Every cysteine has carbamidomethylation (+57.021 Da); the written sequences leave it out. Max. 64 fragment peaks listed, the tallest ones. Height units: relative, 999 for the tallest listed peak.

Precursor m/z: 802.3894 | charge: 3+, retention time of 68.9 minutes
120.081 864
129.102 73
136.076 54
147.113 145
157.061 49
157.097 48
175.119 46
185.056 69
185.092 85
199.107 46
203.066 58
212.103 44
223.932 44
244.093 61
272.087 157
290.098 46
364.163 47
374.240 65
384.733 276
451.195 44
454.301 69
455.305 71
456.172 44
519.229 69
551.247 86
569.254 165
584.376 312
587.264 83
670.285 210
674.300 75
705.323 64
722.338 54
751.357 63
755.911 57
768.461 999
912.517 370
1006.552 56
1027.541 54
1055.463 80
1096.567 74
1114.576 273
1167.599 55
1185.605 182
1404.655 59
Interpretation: N[Deamidated]SSPSISPNTSFASDGSPSPLGGIK (98%)
Molecular formula: C102H161N27O40
Calculated monoisotopic mass: 2404.1394 Da
Precursor error: +2.9 ppm
Cleavages seen: 12 of 24
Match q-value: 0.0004
Measured neutral mass: 2404.146 Da
Stretches of unproven order: N1-S2, P4-I6, P8-F12, G16-S17, P18-S19, P20-L21, G22-I24
Ions assigned:
120.081  imm. F
129.102  y1-18
147.113  y1
157.097  internal SP-28
185.056  b2-18
185.092  internal SP
203.066  b2
212.103  internal PN
272.087  b3-18
290.098  b3
374.240  y4
384.733  y8(2+)
456.172  b5-18
569.254  b6-18
584.376  y6
587.264  b6
674.300  b7
768.461  y8
912.517  y10
1027.541  y11
1055.463  b11-18
1096.567  y12-18
1114.576  y12
1167.599  y13-18
1185.605  y13

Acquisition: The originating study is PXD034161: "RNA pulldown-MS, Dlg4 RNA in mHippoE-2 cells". The analysed material came from Mus musculus. Sample details: strain: mHippoE-2; material: hippocampal cell line lysate; extract: RNA pulldown, streptavidin-agarose, biotin elution. The digesting enzyme was trypsin. Tandem mass spectra were obtained on Q Exactive HF.